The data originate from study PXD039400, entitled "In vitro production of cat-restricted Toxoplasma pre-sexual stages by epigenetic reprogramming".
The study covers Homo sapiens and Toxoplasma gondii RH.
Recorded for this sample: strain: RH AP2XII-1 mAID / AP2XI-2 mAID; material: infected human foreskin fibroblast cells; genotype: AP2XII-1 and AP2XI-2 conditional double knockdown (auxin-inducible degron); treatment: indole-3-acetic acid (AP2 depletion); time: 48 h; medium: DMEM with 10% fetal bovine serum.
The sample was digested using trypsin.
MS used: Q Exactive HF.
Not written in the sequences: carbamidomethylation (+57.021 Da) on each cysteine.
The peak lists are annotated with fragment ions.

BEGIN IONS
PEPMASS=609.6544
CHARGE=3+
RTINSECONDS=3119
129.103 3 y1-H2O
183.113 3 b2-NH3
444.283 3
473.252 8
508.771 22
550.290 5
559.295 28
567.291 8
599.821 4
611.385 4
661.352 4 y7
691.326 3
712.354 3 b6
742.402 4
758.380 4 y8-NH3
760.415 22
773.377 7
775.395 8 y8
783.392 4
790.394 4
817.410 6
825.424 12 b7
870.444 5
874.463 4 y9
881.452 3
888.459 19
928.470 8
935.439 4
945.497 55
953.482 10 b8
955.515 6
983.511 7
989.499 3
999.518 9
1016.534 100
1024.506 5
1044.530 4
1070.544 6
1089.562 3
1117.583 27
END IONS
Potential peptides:
- KAHVM(ox)EIQVNGGSIAEK | 90%
Calculated monoisotopic mass: 1825.9356 Da | Mass error: +3.1 ppm | Intensity explained: 11% | Cleavages seen: 5 of 16 | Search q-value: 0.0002 | Order not shown by the fragments: K1-E6, G11-K17